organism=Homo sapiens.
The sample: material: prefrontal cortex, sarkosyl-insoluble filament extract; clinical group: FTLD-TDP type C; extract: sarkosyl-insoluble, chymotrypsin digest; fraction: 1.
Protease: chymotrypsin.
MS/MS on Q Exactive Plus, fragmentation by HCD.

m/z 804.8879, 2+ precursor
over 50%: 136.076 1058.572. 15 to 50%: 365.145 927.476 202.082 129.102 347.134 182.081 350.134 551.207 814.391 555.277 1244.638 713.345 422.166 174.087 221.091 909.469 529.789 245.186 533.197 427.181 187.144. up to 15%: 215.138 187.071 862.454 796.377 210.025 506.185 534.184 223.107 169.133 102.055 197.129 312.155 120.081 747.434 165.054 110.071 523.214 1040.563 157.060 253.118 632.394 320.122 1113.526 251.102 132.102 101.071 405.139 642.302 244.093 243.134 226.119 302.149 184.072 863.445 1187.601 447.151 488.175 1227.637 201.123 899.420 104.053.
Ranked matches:
#1 NSYGEPVDDKSATLL	high
Elemental formula: C69H109N17O27
Theoretical neutral mass: 1607.7679 Da
Mass error: -4.1 ppm
Explained intensity: 69%
Bonds covered: 9 of 14
Protein match: Dynamin-1-like protein (DNM1L, O00429)
Location: 320-334
Taxon: Homo sapiens
Precursor neutral mass: 1607.761 Da
Residues whose order the peaks leave open: N1-S2, P6-V7, K10-T13
Fragment assignments: Imm-E 102.06 | y1 132.10 | Imm-Y 136.08 | int. PV-CO 169.13 | a2 174.09 | b2-H2O 184.07 | int. GE 187.07 | int. TL-CO 187.14 | int. PV 197.13 | b2 202.08 | int. TL 215.14 | int. YG 221.09 | int. SY-CO 223.11 | y2 245.19 | int. SY 251.10 | int. PVD 312.16 | b3-H2O 347.13 | int. YGE 350.13 | b3 365.15 | b4-NH3 405.14 | b4 422.17 | int. PVDD 427.18 | a5 523.21 | y10++ 529.79 | b5-H2O 533.20 | b5-NH3 534.18 | b5 551.21 | int. PVDDK 555.28 | y6 632.39 | y7 747.43 | precursor-NH3++ 796.38 | y8 862.45 | y10-H2O 1040.56 | y10 1058.57 | y11 1187.60 | y12 1244.64